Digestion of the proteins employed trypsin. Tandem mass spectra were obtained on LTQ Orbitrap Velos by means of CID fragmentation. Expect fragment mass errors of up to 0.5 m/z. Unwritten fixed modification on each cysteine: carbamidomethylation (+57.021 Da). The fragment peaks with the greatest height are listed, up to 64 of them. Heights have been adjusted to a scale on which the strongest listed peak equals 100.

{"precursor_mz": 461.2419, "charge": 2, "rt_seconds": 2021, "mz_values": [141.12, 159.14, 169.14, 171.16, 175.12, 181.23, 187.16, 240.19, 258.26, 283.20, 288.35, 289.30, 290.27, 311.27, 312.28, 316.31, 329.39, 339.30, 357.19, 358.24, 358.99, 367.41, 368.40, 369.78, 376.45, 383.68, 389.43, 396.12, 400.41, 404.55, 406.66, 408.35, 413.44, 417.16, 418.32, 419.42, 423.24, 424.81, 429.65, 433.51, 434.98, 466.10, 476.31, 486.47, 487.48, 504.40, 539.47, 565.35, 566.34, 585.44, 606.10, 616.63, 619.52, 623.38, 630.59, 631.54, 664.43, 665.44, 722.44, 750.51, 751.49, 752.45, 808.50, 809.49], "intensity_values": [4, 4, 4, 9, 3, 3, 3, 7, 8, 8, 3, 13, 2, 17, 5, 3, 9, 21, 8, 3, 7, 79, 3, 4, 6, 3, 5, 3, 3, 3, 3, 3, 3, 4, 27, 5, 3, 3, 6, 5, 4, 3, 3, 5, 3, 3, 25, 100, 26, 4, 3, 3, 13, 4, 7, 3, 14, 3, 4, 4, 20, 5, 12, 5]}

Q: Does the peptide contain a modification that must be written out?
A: No, none to report.

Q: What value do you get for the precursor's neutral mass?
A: 920.469 Da, calculated as (m/z − 1.00728) × 2.

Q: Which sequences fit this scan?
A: LGSVFENR (confidence 0.99)

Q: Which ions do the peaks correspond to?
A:
y1	175.12
y2	289.30
y3	418.32
y4	565.35
y4(2+)	283.20
y5	664.43
y6	751.49
y7	808.50
b2	171.16
b3	258.26
b4	357.19
b5	504.40
y6-H2O(2+)	367.41
b3-H2O	240.19
b4-H2O	339.30
y3 iso1	419.42
y4 iso1	566.34
y5 iso1	665.44
y6 iso1	752.45
y7 iso1	809.49

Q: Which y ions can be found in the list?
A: y1, y2, y3, y4, y5, y6 and y7.

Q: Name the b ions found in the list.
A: b2, b3, b4 and b5.

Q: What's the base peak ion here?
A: The signal at m/z 565.35 corresponds to y4, namely the last 4 residues (FENR), charge 1+.